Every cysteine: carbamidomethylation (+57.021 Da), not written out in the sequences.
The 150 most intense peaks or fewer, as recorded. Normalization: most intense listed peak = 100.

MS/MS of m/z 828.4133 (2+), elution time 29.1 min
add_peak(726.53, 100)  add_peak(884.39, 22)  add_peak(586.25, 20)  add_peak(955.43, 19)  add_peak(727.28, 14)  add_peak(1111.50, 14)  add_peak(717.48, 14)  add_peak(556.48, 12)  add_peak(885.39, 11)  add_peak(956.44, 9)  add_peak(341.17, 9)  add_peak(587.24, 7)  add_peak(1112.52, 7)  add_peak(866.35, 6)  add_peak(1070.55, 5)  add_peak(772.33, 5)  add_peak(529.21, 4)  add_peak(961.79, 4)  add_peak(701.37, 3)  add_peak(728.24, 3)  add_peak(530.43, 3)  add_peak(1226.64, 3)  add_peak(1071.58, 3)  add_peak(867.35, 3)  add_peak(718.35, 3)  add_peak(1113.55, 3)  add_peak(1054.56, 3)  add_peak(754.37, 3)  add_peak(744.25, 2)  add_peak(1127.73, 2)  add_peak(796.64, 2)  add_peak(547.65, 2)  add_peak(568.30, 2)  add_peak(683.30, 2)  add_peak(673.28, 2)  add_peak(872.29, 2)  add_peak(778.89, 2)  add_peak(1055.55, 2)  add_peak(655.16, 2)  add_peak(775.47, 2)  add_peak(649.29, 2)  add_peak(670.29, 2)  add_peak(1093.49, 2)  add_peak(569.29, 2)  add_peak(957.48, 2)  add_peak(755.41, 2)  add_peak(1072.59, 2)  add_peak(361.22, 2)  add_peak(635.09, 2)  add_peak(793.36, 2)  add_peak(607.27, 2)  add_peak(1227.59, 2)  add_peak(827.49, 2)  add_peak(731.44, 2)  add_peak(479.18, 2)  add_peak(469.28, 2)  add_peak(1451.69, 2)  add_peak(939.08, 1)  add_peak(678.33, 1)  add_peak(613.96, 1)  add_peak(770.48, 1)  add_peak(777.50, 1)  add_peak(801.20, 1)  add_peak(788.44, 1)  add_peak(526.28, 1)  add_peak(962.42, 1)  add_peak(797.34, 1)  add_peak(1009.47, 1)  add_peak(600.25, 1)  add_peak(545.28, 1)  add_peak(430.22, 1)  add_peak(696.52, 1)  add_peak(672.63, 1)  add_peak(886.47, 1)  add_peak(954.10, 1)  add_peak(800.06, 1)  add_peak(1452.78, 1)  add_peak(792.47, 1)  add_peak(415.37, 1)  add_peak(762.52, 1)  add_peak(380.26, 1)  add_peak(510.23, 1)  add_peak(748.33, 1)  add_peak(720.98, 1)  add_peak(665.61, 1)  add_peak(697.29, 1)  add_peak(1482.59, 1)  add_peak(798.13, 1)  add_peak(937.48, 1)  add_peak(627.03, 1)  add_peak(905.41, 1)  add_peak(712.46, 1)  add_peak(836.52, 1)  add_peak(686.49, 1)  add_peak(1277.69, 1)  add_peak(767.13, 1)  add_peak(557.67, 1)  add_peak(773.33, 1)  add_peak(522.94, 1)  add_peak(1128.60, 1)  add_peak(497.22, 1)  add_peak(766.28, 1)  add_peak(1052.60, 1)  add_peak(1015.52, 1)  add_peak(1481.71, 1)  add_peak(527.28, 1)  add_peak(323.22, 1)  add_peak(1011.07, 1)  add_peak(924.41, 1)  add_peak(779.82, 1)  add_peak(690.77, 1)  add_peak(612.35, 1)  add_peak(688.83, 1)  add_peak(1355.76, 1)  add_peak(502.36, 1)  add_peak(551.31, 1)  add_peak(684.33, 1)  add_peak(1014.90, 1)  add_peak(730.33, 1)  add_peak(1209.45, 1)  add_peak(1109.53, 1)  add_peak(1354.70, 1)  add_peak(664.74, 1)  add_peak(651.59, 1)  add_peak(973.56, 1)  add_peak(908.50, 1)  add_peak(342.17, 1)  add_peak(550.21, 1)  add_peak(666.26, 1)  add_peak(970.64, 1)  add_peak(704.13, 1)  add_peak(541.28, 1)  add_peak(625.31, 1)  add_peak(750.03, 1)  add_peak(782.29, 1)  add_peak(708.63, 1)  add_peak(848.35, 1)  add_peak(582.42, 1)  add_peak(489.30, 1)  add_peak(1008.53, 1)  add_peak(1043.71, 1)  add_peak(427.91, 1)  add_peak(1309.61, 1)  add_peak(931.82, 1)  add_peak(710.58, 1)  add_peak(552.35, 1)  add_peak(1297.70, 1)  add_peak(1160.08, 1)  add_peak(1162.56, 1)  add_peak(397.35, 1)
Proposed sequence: EERENNLPEDILGK, probability 0.99
Mods: none
Mass error: -2.5 ppm
Matched intensity: 37%
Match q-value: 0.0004
Observed mass: 1654.812 Da
Marked peaks:
556.48  b9 2+
726.53  b12 2+
744.25  a6
772.33  b6
773.33  b6 isotope
866.35  y8-H2O
884.39  y8
1111.50  b9
1226.64  b10
1227.59  b10 isotope

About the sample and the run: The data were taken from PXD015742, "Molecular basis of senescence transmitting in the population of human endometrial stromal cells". Taxonomy: Homo sapiens. Sample details: strain: endometrial stromal cells from menstrual blood; material: conditioned medium (secretome); treatment: untreated (young control); medium: serum-free DMEM/F12, 16 h conditioning. Digest: trypsin. These spectra were measured on LTQ Orbitrap Velos. Fragments were measured at unit resolution, so match them within 0.5 m/z.